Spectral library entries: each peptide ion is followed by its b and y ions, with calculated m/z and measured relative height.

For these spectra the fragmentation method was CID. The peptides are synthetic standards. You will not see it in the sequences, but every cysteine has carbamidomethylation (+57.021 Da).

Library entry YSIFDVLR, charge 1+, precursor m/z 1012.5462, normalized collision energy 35
288.203 / 0.02 [y2]
364.187 / 0.01 [b3]
387.271 / 1.00 [y3]
502.298 / 0.12 [y4]
511.255 / 0.04 [b4]
626.282 / 0.05 [b5]
649.367 / 0.06 [y5]
725.350 / 0.05 [b6]
762.451 / 0.05 [y6]
838.435 / 0.03 [b7]
849.483 / 0.05 [y7]

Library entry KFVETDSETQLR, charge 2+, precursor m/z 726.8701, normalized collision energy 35
276.171 / 0.10 [b2]
288.203 / 0.05 [y2]
367.196 / 0.01 [y6++]
375.239 / 0.08 [b3]
404.198 / 0.01 [b7++]
416.262 / 0.06 [y3]
475.233 / 0.01 [y8++]
504.282 / 0.09 [b4]
517.309 / 0.28 [y4]
519.243 / 0.01 [b9++]
539.754 / 0.01 [y9++]
583.272 / 0.01 [b10++]
589.288 / 0.01 [y10++]
605.329 / 0.07 [b5]
646.352 / 0.10 [y5]
662.823 / 0.16 [y11++]
720.356 / 0.19 [b6]
733.384 / 0.65 [y6]
807.388 / 0.04 [b7]
848.411 / 0.48 [y7]
936.431 / 0.14 [b8]
949.458 / 0.81 [y8]
1037.479 / 0.04 [b9]
1078.501 / 0.86 [y9]
1165.537 / 0.05 [b10]
1177.570 / 1.00 [y10]
1278.621 / 0.10 [b11]
1324.638 / 0.74 [y11]

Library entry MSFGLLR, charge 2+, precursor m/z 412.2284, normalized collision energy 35
175.119 / 0.04 [y1]
219.080 / 0.28 [b2]
288.203 / 0.10 [y2]
303.192 / 0.11 [y5++]
346.708 / 0.03 [y6++]
366.148 / 0.12 [b3]
401.287 / 0.08 [y3]
423.170 / 0.02 [b4]
458.309 / 0.81 [y4]
536.254 / 0.05 [b5]
605.377 / 1.00 [y5]
649.338 / 0.02 [b6]
692.409 / 0.63 [y6]

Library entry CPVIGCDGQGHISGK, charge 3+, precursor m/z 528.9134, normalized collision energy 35
204.134 / 0.02 [y2]
258.091 / 0.04 [b2]
271.158 / 0.02 [y5++]
291.166 / 0.11 [y3]
299.669 / 0.02 [y6++]
357.159 / 0.23 [b3]
363.698 / 0.01 [y7++]
392.209 / 0.35 [y8++]
404.250 / 0.06 [y4]
449.723 / 0.06 [y9++]
470.243 / 0.17 [b4]
529.738 / 0.01 [y10++]
541.309 / 0.03 [y5]
558.249 / 1.00 [y11++]
591.245 / 0.11 [b11++]
598.331 / 0.19 [y6]
614.791 / 0.49 [y12++]
647.787 / 0.05 [b12++]
664.325 / 0.26 [y13++]
687.295 / 0.04 [b6]
691.303 / 0.05 [b13++]
712.851 / 0.17 [y14++]
719.814 / 0.02 [b14++]
726.389 / 0.04 [y7]
783.411 / 0.06 [y8]
802.322 / 0.11 [b7]
859.344 / 0.01 [b8]
898.438 / 0.03 [y9]
987.402 / 0.01 [b9]
1044.424 / 0.01 [b10]
1115.490 / 0.01 [y11]

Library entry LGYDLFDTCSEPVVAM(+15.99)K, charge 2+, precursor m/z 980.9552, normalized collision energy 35
294.148 / 0.03 [y2]
334.176 / 0.01 [b3]
365.185 / 0.38 [y3]
449.203 / 0.13 [b4]
464.254 / 0.29 [y4]
562.287 / 0.13 [b5]
563.322 / 0.04 [y5]
569.268 / 0.01 [y10++]
660.375 / 1.00 [y6]
700.315 / 0.01 [y12++]
709.356 / 0.22 [b6]
789.417 / 0.16 [y7]
814.371 / 0.01 [y14++]
824.383 / 0.23 [b7]
876.450 / 0.28 [y8]
895.902 / 0.08 [y15++]
924.413 / 0.16 [y16++]
925.430 / 0.16 [b8]
1036.480 / 0.33 [y9]
1085.461 / 0.14 [b9]
1137.528 / 0.45 [y10]
1172.493 / 0.11 [b10]
1252.555 / 0.71 [y11]
1301.535 / 0.69 [b11]
1398.588 / 0.02 [b12]
1399.623 / 0.48 [y12]
1497.657 / 0.30 [b13]
1512.707 / 0.10 [y13]
1596.725 / 0.68 [b14]
1627.734 / 0.04 [y14]
1667.762 / 0.11 [b15]
1814.798 / 0.05 [b16]

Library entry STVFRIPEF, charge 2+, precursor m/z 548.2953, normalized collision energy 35
166.086 / 0.05 [y1]
189.087 / 0.05 [b2]
288.155 / 0.04 [b3]
295.129 / 0.01 [y2]
296.166 / 0.01 [b5++]
331.187 / 0.01 [y5++]
392.182 / 0.86 [y3]
401.235 / 0.06 [b7++]
435.224 / 0.05 [b4]
454.255 / 0.39 [y7++]
465.756 / 0.42 [b8++]
505.266 / 0.18 [y4]
591.325 / 0.18 [b5]
661.367 / 0.14 [y5]
704.409 / 1.00 [b6]
801.462 / 0.02 [b7]
808.435 / 0.40 [y6]
907.504 / 0.21 [y7]
930.504 / 0.20 [b8]
1008.551 / 0.01 [y8]

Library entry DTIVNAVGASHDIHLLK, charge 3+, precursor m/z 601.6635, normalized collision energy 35
187.144 / 0.01 [y3++]
217.082 / 0.04 [b2]
260.197 / 0.01 [y2]
312.216 / 0.13 [y5++]
330.166 / 0.04 [b3]
369.729 / 0.01 [y6++]
373.281 / 0.01 [y3]
429.234 / 0.04 [b4]
438.259 / 0.01 [y7++]
481.775 / 0.01 [y8++]
510.340 / 0.01 [y4]
517.293 / 0.02 [y9++]
533.270 / 0.01 [b11++]
543.277 / 0.01 [b5]
545.804 / 0.06 [y10++]
590.783 / 0.02 [b12++]
595.338 / 0.08 [y11++]
614.314 / 0.01 [b6]
623.424 / 0.01 [y5]
630.857 / 0.05 [y12++]
647.325 / 0.01 [b13++]
687.878 / 0.42 [y13++]
713.383 / 0.01 [b7]
715.855 / 0.01 [b14++]
737.412 / 1.00 [y14++]
738.451 / 0.07 [y6]
770.404 / 0.01 [b8]
772.397 / 0.01 [b15++]
793.954 / 0.74 [y15++]
828.939 / 0.01 [b16++]
841.441 / 0.01 [b9]
928.473 / 0.01 [b10]
1033.579 / 0.01 [y9]
1090.600 / 0.01 [y10]
1180.559 / 0.01 [b12]